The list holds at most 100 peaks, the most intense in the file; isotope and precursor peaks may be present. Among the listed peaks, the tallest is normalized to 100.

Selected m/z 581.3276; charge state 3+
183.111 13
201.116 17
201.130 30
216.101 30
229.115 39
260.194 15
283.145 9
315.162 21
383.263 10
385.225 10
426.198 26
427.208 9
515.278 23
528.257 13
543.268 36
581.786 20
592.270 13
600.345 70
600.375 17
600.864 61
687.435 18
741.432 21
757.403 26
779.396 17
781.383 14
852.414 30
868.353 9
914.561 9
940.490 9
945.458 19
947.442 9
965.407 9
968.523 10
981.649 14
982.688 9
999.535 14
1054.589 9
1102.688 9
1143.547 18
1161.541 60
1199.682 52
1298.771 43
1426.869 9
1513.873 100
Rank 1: DISQVPSTGGIGKIELK - 90%
Modified residues: none
Molecular formula: C76H132N20O26
Intensity explained: 44%
Source protein: Programmed cell death 6-interacting protein (D915_006038, A0A4E0RX62)
Protein positions: 260-276
Organism: Fasciola hepatica
Order not shown by the fragments: D1-I2, S3-Q4, P6-T8, G9-I11, G12-E15, L16-K17
Assignments:
1513.873	y15
600.345	y12++
1199.682	y12
1298.771	y13
229.115	b2
543.268	b5
426.198	b4-H2O
515.278	a5
315.162	internal SQV
687.435	y6
260.194	y2
914.561	y9

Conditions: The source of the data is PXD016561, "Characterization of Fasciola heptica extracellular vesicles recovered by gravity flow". The sample was sourced from Fasciola hepatica. Sample details: material: extracellular vesicles from excretory-secretory products; time: adult stage, 5 h culture; extract: gravity flow dialysis isolation. The enzyme used for digestion was trypsin.